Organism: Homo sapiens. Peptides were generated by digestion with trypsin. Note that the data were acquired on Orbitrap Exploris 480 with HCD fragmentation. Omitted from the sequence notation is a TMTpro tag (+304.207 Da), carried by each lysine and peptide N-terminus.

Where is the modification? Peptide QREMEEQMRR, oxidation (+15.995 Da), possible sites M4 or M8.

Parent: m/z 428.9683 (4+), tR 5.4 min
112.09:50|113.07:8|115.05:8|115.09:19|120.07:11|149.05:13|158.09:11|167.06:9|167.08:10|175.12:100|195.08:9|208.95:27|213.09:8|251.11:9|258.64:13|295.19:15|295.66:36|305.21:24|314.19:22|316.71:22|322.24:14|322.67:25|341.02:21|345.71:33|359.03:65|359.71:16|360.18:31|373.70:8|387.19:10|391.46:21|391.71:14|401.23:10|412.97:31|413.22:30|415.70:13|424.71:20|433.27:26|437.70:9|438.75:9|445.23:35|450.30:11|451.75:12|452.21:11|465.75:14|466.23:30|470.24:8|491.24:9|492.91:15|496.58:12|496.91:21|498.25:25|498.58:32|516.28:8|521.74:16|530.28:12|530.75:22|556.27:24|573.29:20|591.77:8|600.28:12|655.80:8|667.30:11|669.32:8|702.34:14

Site = M4; peptide = QREM[Oxidation]EEQMRR. On the basis of y4^2 at 295.66 and y5^2 at 360.18, the site that fits is M4, not M8.

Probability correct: 99%
Interpreted peaks: 112.09 -> imm. R-17, 158.09 -> y1-17, 175.12 -> y1, 295.19 -> b2^2, 295.66 -> y4^2, 305.21 -> tag ion, 314.19 -> y2-17, 359.71 -> b3^2, 360.18 -> y5^2, 412.97 -> precursor-64^4, 413.22 -> precursor-64^4 iso1, 415.70 -> y6-18^2, 424.71 -> y6^2, 433.27 -> b1, 445.23 -> y3-17, 573.29 -> y4-17, 702.34 -> y5-17